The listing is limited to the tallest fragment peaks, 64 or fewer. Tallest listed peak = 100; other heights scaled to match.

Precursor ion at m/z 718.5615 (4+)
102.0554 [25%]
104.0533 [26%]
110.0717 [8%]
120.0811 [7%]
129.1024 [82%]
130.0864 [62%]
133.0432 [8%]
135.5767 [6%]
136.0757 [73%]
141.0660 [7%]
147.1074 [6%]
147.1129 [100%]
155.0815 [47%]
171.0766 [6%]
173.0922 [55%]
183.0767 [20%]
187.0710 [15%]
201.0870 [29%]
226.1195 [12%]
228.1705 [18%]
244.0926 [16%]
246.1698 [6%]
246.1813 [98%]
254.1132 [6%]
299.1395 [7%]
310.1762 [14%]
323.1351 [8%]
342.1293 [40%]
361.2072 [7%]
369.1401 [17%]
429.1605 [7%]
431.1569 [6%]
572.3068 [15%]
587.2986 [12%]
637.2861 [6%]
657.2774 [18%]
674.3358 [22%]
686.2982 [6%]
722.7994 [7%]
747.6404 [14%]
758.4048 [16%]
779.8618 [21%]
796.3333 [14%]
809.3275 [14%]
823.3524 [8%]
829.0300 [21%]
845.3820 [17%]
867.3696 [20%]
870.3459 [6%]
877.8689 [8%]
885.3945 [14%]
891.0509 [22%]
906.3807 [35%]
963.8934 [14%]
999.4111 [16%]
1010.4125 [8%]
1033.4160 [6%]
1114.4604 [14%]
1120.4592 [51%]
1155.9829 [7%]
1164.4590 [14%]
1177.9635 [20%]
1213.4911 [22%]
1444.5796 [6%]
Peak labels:
147.1129: y1
246.1813: y2
129.1024: y1-18
136.0757: imm Y
130.0864: y1-17
173.0922: a2
342.1293: internal PED
201.0870: b2
104.0533: imm M
102.0554: a1
891.0509: y22(3+)
674.3358: y6
779.8618: y13(2+)
829.0300: y20(3+)
867.3696: y21(3+)
183.0767: b2-18
228.1705: y2-18
845.3820: y14(2+)
369.1401: b4-18
244.0926: internal ADG
187.0710: internal AD
1164.4590: b10-18
587.2986: y5
110.0717: imm H
133.0432: imm C(cam)
429.1605: internal DSPE
361.2072: y3
254.1132: b3-18
1033.4160: b9-18
686.2982: y23(4+)
Matches:
  EAADGYQRC[Carbamidomethyl]MMAQYNRHDSPEDVK (0.90)
Molecular formula: C117H179N37O42S3 | Theoretical neutral mass: 2870.2170 Da | Error: -0.1 ppm | Intensity explained: 65% | Bonds covered: 11 of 23 | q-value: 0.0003 | Source protein: Stress-induced-phosphoprotein 1 (Stip1, Q60864) | Residues: 463-486 | Neutral mass: 2870.217 Da

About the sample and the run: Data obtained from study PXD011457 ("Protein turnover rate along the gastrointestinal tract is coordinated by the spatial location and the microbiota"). Species sampled: Mus musculus. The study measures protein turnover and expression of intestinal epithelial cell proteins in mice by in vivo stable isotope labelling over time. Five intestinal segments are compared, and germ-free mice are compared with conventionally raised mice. The sample: fraction: SAX fraction pH 3. enzyme=trypsin. Dissociation method: HCD.